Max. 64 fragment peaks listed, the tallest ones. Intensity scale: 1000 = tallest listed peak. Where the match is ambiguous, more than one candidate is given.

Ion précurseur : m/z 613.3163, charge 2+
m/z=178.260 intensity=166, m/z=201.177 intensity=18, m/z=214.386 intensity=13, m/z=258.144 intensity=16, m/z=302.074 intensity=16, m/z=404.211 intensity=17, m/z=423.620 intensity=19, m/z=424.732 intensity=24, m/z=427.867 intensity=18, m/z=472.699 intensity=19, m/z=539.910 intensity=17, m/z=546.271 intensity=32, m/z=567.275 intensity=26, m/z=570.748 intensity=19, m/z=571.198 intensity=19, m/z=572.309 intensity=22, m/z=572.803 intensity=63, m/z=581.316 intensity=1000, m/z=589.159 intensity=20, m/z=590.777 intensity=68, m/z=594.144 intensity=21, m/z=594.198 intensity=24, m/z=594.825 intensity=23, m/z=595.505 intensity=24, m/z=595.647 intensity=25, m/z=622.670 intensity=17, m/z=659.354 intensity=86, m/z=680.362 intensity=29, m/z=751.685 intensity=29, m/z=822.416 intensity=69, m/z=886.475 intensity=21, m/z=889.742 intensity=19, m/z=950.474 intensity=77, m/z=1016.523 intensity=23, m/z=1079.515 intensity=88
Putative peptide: RLM(ox)EIYQEK (confident, 99%)
Precursor error: +0.6 ppm; Explained intensity: 67%; Cleavages seen: 5 of 8; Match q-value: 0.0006; Observed mass: 1224.618 Da; Residues whose order the peaks leave open: R1-E4
Peak assignments: y2-H2O = 258.144 | y3 = 404.211 | b4 = 546.271 | y4 = 567.275 | parent-CH4SO(2+) = 581.316 | b5 = 659.354 | y5 = 680.362 | b6 = 822.416 | b7-CH4SO = 886.475 | b7 = 950.474 | b8 = 1079.515

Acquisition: The analysed material came from Homo sapiens. Recorded for this sample: material: brain tumor tissue; clinical group: medulloblastoma; extract: HLA class I immunoprecipitation (W6/32). The samples were not digested with a protease. Spectra were recorded on Orbitrap Fusion Lumos using CID fragmentation.